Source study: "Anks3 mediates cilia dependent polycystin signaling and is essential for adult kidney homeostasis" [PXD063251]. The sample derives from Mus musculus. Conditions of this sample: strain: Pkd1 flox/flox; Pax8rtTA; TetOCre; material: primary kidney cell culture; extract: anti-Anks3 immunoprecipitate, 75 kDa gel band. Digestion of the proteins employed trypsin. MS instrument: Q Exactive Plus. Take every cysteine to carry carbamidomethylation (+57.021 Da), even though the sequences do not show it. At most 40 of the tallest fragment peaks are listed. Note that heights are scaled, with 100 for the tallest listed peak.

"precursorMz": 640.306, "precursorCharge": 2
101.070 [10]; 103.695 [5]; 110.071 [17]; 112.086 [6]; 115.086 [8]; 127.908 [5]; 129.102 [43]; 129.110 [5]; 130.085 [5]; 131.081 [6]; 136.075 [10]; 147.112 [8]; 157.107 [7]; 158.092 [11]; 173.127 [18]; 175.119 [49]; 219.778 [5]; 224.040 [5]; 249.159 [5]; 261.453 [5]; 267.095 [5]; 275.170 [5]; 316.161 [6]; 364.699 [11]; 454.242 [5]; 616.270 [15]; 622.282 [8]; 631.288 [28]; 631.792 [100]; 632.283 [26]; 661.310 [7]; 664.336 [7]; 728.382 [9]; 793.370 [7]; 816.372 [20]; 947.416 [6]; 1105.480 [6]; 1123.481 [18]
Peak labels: Imm-R-NH3 at 112.086 | a1 at 129.110 | y1-H2O at 157.107 | y1-NH3 at 158.092 | y1 at 175.119 | y3-NH3 at 316.161 | b5 at 616.270 | p-H2O²⁺ at 631.288 | p-NH3²⁺ at 631.792 | y6 at 664.336 | y7 at 793.370 | b7 at 816.372 | b8 at 947.416 | b10 at 1105.480 | y10 at 1123.481
Suggested sequence: RSNEETVMSAR
P(correct): 0.90
Competing matches: -
Monoisotopic mass: 1278.5986 Da
Explained intensity: 56%
Backbone bonds with an ion: 6 of 10
Neutral mass: 1278.597 Da
Residues the ladder does not order: S2-E4, T6-V7, S9-A10